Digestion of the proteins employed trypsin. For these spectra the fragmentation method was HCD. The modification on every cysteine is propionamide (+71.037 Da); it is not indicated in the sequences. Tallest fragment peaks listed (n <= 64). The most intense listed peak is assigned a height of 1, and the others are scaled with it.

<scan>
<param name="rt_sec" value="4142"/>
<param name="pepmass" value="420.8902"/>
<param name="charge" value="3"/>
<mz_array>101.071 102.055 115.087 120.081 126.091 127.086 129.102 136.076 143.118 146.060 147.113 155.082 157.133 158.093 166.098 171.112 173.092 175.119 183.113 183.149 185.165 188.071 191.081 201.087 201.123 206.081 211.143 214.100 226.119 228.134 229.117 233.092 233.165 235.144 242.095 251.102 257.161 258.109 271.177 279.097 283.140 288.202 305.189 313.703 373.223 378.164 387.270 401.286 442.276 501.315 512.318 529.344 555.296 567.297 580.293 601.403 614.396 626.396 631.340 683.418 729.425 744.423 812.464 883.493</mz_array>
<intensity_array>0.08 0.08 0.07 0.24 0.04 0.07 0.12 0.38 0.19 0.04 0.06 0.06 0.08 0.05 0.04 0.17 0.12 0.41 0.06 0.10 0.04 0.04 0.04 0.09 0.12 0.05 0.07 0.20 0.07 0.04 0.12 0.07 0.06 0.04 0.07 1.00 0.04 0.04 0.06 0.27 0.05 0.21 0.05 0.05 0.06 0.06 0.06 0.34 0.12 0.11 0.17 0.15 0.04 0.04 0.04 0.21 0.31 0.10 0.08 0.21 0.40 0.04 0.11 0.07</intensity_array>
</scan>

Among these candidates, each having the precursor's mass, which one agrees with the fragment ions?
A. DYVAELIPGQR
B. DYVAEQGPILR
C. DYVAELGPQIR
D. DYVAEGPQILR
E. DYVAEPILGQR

D

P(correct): 99%
Marked peaks: 251.102 a2, 175.119 y1, 136.076 Y immonium, 401.286 y3, 279.097 b2, 288.202 y2, 683.418 y6, 143.118 int. VA-CO, 171.112 int. VA, 512.318 y4-NH3, 529.344 y4, 173.092 int. AE-CO, 812.464 y7, 626.396 y5, 201.087 int. AE, 102.055 E immonium, 101.071 Q immonium, 883.493 y8, 226.119 int. PQ, 127.086 int. GP-CO, 155.082 int. GP, 378.164 b3, 271.177 y2-NH3, 313.703 y5++, 283.140 int. GPQ, 158.093 y1-NH3, 305.189 y5-NH3++, 258.109 int. AEG